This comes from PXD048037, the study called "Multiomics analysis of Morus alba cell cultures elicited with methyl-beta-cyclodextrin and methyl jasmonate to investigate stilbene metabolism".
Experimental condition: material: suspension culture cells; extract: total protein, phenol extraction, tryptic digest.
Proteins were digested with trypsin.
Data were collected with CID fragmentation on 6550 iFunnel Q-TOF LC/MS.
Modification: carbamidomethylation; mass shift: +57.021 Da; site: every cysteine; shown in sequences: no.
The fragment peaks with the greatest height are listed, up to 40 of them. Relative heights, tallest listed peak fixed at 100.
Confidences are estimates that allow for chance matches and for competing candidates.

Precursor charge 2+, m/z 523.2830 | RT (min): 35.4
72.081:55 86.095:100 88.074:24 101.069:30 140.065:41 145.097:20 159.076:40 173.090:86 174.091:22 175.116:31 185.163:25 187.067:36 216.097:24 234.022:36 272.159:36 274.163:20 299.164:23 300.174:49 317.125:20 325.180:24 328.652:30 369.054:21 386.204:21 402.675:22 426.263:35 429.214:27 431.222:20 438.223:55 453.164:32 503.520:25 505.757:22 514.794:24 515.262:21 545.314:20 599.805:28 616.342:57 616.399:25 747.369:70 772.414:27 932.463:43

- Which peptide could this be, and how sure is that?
  1) IGQMAQIER (confidence 90%)

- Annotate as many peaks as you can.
  86.10 immonium L/I | 747.37 y6+ | 616.34 y5+ | 438.22 y7++ | 932.46 y8+ | 175.12 y1+ | 429.21 y7-H2O++ | 317.13 GQM internal | 545.31 y4+

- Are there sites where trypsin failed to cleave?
  No missed cleavages.